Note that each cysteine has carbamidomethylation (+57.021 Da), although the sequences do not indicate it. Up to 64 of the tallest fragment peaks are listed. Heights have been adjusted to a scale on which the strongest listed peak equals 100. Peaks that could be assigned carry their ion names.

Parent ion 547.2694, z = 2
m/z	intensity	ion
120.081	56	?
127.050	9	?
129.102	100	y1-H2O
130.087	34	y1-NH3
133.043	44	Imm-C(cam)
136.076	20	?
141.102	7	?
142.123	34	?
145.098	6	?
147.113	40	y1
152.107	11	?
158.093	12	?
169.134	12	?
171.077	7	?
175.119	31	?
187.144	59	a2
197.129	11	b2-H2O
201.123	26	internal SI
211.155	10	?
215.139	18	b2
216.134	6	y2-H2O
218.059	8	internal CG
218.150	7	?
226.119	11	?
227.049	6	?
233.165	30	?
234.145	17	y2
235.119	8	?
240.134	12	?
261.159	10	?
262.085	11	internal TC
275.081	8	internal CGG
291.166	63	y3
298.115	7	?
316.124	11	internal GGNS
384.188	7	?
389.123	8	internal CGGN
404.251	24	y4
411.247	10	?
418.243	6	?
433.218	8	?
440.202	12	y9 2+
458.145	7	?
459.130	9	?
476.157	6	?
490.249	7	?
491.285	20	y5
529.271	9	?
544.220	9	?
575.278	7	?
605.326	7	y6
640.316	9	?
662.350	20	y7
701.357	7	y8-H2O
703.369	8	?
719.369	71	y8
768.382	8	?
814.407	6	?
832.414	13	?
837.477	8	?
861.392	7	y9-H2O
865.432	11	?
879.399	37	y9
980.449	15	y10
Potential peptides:
#1 ITCGGNSIGSK (confidence 0.99)
Theoretical neutral mass: 1092.5234 Da; Error: +0.8 ppm; Intensity explained: 60%; Bond coverage: 10 of 10; Measured neutral mass: 1092.524 Da

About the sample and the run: The protease used was trypsin. The measurements were made on Q Exactive.